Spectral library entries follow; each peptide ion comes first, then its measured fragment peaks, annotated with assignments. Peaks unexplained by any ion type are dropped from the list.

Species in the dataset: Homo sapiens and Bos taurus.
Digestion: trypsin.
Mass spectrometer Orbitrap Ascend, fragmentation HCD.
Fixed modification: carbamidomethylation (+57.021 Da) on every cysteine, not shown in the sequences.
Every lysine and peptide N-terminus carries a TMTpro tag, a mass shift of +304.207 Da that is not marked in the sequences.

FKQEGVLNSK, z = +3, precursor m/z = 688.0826
305.2115:0.46 (cleaved tag)
442.7864:0.25 (b2²⁺)
451.3128:0.60 (y1)
452.2814:0.20 (b1)
538.3425:0.48 (y2)
571.3392:0.80 (b4²⁺)
599.8579:0.54 (b5²⁺)
649.3849:1.00 (b6²⁺)
652.3963:0.76 (y3)
682.4120:0.92 (precursor-NH3³⁺)
762.9419:0.40 (b8²⁺)
765.4858:0.63 (y4)
806.4619:0.35 (b9²⁺)
921.5496:0.67 (y6)
Est. probability: 0.99

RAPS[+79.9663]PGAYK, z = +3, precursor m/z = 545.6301
136.0745:0.07 (immonium Y)
231.1598:0.09 (b1²⁺)
305.2123:0.11 (cleaved tag)
306.1944:0.04 (b3-H2O²⁺)
315.2044:0.07 (b3²⁺)
349.7142:1.00 (b4-H3PO4²⁺)
398.7011:0.05 (b4²⁺)
426.7487:0.04 (b6-H3PO4²⁺)
451.3169:0.20 (y1)
475.7377:0.08 (b6²⁺)
512.9724:0.99 (precursor-H3PO4³⁺)
515.3202:0.05 (b2-NH3)
614.3761:0.14 (y2)
685.4149:0.06 (y3)
698.4193:0.11 (b4-H3PO4)
742.4390:0.07 (y4)
839.4874:0.46 (y5)
Est. probability: 0.99

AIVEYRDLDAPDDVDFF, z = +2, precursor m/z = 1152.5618
305.2101:0.08 (cleaved tag)
328.1116:0.07 (internal PDD)
348.2543:0.05 (a1)
376.2486:0.27 (b1)
489.3252:0.17 (b2)
542.2039:0.07 (internal PDDVD)
588.4006:0.10 (b3)
690.3747:0.48 (b9²⁺)
717.4373:0.19 (b4)
725.8828:0.06 (b10²⁺)
831.9321:0.28 (b12²⁺)
832.4302:0.36 (b12²⁺ iso1)
854.3387:0.13 (y7)
880.4999:0.06 (b5)
889.4443:0.59 (b13²⁺)
925.3896:0.22 (y8)
938.9760:0.14 (b14²⁺)
996.4891:0.65 (b15²⁺)
996.9924:1.00 (b15²⁺ iso1)
1070.0131:0.19 (b16²⁺)
1143.5551:0.10 (precursor-H2O²⁺)
1362.7118:0.05 (b9-NH3)
1379.7429:0.45 (b9)
1450.7715:0.15 (b10)
1716.7343:0.06 (y14)
1717.7426:0.07 (y14 iso1)
Est. probability: 0.99

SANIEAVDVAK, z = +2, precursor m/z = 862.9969
305.2117:0.43 (cleaved tag)
392.2446:0.34 (b1)
451.3090:1.00 (y1)
463.2854:0.21 (b2)
522.3498:0.58 (y2)
577.3243:0.61 (b3)
621.4199:0.51 (y3)
690.4021:0.55 (b4)
736.4357:0.39 (y4)
819.4374:0.70 (b5)
853.9918:0.52 (precursor-H2O²⁺)
854.4747:0.82 (precursor-NH3²⁺)
890.4901:0.56 (b6)
906.5498:0.57 (y6)
989.5472:0.54 (b7)
1035.5839:0.31 (y7)
1104.5852:0.80 (b8)
1203.6593:0.45 (b9)
1274.6871:0.35 (b10)
Est. probability: 0.99